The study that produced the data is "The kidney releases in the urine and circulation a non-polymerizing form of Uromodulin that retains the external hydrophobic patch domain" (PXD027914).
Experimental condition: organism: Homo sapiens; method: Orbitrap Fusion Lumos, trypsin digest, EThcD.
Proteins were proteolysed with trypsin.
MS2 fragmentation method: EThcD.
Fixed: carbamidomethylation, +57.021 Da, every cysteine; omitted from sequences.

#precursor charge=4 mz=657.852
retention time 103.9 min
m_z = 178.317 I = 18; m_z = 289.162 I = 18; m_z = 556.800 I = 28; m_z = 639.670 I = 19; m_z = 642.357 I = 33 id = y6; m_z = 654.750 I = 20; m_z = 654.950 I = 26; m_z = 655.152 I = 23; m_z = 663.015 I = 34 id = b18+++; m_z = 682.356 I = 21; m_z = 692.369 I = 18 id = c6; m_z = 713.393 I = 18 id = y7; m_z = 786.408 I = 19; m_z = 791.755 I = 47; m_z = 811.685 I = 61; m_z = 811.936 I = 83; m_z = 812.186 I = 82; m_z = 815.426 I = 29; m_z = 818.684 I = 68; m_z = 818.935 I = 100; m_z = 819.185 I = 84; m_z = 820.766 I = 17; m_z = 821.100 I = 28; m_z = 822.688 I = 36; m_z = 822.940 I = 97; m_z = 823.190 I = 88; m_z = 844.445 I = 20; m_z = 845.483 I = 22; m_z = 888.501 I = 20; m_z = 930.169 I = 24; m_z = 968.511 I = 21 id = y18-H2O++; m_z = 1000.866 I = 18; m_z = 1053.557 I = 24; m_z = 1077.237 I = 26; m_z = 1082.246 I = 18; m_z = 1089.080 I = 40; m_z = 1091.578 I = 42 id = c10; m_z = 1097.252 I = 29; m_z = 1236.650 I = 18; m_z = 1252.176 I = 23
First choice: AKDVFNAAEKENLMILQAGPDVVR - 60%; alternatively another sequence or form - 40%
Precursor neutral mass: 2627.379 Da